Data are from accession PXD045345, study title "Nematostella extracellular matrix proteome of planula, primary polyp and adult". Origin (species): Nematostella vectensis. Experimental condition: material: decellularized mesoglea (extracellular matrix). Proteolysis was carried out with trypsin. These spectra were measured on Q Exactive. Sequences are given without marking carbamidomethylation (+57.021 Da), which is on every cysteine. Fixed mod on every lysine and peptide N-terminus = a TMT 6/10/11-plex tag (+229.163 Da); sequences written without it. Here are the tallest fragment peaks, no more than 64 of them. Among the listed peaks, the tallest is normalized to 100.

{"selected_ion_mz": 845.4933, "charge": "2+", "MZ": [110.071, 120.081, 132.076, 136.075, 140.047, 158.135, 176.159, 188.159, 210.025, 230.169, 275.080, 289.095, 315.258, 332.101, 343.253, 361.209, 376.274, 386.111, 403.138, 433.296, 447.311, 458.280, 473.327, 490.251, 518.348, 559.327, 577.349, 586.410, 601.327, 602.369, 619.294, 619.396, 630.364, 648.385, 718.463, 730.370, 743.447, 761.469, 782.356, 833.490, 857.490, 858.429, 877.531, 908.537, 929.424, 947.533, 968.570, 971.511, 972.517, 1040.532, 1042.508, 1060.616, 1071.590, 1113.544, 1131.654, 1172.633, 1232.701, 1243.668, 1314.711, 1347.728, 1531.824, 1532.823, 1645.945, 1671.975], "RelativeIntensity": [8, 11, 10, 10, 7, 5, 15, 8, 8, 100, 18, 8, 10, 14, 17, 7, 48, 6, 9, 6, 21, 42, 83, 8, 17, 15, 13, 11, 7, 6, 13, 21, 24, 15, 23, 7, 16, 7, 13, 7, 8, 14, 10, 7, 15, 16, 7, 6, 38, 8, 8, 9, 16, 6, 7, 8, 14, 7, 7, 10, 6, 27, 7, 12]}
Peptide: LDTALNDVTAAK
Estimated probability: 0.99
Also possible: nothing close
Modified residues: only the fixed ones
Formula: C68[13C]8H130N16[15N]2O24
Share of listed intensity explained: 52%
Backbone bonds with an ion: 11 of 11
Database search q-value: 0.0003
Species: Nematostella vectensis
Labelled peaks: intact tag = 230.17 | a1 = 315.26 | b1 = 343.25 | y1 = 376.27 | y2 = 447.31 | b2 = 458.28 | y3 = 518.35 | b3 = 559.33 | y4-NH3 = 602.37 | y4 = 619.40 | b4 = 630.36 | y5 = 718.46 | b5 = 743.45 | y6 = 833.49 | b6 = 857.49 | y7 = 947.53 | b7 = 972.52 | y8 = 1060.62 | b8 = 1071.59 | y9 = 1131.65 | b9 = 1172.63 | y10 = 1232.70 | b10 = 1243.67 | b11 = 1314.71 | y11 = 1347.73